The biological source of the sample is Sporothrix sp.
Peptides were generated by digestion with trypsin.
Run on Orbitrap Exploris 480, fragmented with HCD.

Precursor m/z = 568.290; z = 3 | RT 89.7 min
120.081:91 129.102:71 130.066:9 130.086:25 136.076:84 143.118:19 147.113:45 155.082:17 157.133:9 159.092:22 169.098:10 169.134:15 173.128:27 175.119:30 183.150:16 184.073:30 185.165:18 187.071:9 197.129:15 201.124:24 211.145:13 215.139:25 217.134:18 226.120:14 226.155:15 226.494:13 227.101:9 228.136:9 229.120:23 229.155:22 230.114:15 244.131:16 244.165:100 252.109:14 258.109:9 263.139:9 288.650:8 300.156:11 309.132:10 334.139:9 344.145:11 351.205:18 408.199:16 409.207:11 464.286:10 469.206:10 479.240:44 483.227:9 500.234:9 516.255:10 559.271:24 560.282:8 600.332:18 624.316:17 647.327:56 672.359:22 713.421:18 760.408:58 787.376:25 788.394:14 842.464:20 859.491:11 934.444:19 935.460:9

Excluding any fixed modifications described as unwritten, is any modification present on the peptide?
Yes. Present: carbamidomethylation on C10.

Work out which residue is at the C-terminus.
K (lysine).

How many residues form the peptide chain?
It has 14 residues.

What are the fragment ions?
120.081 [imm F], 129.102 [y1-H2O], 130.086 [y1-NH3], 136.076 [imm Y], 147.113 [y1], 344.145 [int. IDD], 351.205 [y3], 464.286 [y4], 516.255 [y8++], 559.271 [b5], 624.316 [y5], 672.359 [b6], 787.376 [y6], 934.444 [y7]

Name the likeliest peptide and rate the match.
SKIDDLPFYC[+57.0215]IGFK
Match confidence: 99%
Not ruled out: none in contention

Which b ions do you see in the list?
b5 and b6.

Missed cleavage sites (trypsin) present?
1; cleavage was missed after K2.

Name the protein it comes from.
1,3-beta-glucan synthase (FKS1, A0ABP0BC61, Sporothrix eucalyptigena), residues 974 to 987; number of other genes with the same peptide: 1.